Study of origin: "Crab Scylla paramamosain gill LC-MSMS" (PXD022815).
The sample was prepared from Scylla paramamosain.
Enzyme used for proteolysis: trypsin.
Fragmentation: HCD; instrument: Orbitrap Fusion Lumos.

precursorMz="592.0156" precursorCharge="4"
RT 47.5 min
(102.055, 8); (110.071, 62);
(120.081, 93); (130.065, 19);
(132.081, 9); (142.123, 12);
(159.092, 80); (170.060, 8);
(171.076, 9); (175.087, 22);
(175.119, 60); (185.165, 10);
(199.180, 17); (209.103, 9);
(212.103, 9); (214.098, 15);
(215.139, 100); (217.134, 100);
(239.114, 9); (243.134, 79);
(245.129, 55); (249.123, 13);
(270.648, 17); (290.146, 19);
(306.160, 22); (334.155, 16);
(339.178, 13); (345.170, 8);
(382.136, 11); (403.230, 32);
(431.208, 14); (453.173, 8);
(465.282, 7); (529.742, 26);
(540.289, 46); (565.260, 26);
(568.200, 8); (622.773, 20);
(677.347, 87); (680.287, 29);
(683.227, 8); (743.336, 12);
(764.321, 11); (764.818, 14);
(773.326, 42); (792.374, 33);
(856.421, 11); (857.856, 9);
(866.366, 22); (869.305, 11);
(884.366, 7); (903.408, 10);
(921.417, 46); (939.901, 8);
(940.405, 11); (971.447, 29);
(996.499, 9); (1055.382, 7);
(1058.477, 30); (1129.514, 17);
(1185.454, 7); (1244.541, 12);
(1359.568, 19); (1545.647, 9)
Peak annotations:
  175.119 y1+
  290.146 y2+
  403.230 y3+
  540.289 y4+
  270.648 y4++
  677.347 y5+
  339.178 y5++
  792.374 y6+
  921.417 y7+
  1058.477 y8+
  529.742 y8++
  1129.514 y9+
  565.260 y9++
  1244.541 y10+
  622.773 y10++
  1359.568 y11+
  680.287 y11++
  1545.647 y12+
  773.326 y12++
  866.366 y13++
  939.901 y14++
  243.134 b2+
  903.408 y7-H2O+
  764.321 y12-H2O++
  764.818 y12-NH3++
  857.856 y13-NH3++
  215.139 a2+
  209.103 int. AH
  217.134 int. FP-CO
  245.129 int. FP
  306.160 int. FW-CO
  334.155 int. FW
  382.136 int. HED
  431.208 int. PFW
  453.173 int. DAHE
  102.055 imm(E)
  110.071 imm(H)
  120.081 imm(F)
  159.092 imm(W)
  940.405 y14++ isotope
Hits:
#1 LEFPFWWDDAHEDHHIDR 99%
Chemical formula: C110H141N29O31
Monoisotopic mass: 2364.0348 Da
Mass error: -0.6 ppm
Bond coverage: 15 of 17
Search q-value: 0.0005
Observed mass: 2364.033 Da
Termini: one end was not made by the enzyme